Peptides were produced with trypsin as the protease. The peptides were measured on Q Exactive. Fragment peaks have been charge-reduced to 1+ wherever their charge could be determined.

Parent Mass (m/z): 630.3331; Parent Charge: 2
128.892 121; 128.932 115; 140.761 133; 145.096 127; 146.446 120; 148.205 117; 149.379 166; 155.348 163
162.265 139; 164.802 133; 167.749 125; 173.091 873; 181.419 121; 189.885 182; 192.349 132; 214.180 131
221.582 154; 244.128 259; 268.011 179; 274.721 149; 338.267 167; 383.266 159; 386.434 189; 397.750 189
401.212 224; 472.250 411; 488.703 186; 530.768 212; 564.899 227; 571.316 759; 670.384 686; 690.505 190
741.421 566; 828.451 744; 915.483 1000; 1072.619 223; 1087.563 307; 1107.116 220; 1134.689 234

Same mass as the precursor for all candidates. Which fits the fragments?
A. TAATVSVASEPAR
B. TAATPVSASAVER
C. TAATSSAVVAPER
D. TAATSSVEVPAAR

It is C, TAATSSAVVAPER.

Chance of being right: 0.99
Identified fragments:
145.096 → a2
173.091 → b2
244.128 → b3
401.212 → y3
472.250 → y4
571.316 → y5
670.384 → y6
741.421 → y7
828.451 → y8
915.483 → y9
1087.563 → y11